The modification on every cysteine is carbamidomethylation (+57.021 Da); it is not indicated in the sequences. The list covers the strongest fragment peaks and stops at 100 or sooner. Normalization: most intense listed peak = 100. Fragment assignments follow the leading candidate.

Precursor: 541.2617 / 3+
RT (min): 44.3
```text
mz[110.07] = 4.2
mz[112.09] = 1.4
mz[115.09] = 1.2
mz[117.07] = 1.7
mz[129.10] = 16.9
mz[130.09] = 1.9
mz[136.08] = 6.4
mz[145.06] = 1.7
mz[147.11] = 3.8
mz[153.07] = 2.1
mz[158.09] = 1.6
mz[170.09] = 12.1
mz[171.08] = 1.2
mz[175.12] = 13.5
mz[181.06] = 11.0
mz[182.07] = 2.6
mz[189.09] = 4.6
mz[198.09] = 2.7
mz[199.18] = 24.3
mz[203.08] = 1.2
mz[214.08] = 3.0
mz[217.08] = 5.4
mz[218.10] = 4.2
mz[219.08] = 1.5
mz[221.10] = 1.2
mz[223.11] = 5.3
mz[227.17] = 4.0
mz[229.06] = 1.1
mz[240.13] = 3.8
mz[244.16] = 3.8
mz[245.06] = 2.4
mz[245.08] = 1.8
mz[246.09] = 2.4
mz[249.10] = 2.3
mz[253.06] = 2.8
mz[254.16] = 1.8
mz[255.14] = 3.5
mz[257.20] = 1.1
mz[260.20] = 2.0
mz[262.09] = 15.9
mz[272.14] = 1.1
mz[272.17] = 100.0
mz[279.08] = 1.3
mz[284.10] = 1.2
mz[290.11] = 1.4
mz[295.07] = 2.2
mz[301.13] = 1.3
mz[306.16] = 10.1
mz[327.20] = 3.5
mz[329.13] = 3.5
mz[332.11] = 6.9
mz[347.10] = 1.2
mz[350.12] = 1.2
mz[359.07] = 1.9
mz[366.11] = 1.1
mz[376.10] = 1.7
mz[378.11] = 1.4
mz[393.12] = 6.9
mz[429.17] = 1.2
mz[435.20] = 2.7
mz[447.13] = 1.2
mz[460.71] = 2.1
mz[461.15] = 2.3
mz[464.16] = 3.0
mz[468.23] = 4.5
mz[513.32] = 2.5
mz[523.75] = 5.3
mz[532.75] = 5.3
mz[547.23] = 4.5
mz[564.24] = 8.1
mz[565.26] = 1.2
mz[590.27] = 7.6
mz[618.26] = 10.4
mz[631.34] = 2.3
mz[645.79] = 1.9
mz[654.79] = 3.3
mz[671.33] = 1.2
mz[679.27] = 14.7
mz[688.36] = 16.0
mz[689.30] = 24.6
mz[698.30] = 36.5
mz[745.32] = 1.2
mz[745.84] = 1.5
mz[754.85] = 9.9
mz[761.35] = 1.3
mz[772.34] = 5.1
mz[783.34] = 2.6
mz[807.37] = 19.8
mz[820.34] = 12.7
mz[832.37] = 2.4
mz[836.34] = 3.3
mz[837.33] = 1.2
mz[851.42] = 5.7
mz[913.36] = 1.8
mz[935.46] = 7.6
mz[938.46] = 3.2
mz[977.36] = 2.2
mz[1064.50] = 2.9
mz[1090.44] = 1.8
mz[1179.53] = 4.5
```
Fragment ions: [(112.09, "immonium R-NH3"), (158.09, "y1-NH3"), (175.12, "y1"), (199.18, "a2"), (227.17, "b2"), (306.16, "y2"), (332.11, "internal SED"), (435.20, "y3"), (461.15, "internal SEDE"), (468.23, "y7++"), (523.75, "y8-H2O++"), (532.75, "y8++"), (564.24, "y4"), (590.27, "y9++"), (645.79, "y10-H2O++"), (654.79, "y10++"), (679.27, "y5"), (689.30, "y11-H2O++"), (698.30, "y11++"), (745.84, "y12-H2O++"), (754.85, "y12++"), (807.37, "y6"), (935.46, "y7"), (1064.50, "y8"), (1179.53, "y9")]
Shortlist:
#1 IISEDEKKDEEMR, confident, 99%
Molecular formula: C66H112N18O27S | Calculated monoisotopic mass: 1620.7665 Da | Bond coverage: 12 of 12 | Organism: Mus musculus | Observed mass: 1620.763 Da | Residues whose order the peaks leave open: none
Likely interfering peptide: NM(+15.99)MAACDPR, 2+, precursor 541.21. Ions: b2 262.09, y2 272.17, b3 393.12, b4 464.16, y4 547.23, y5 618.26, y7 820.34

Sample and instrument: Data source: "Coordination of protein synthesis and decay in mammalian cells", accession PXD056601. The biological material was derived from Mus musculus. Enzyme: trypsin. These are HCD spectra acquired on Orbitrap Exploris 480.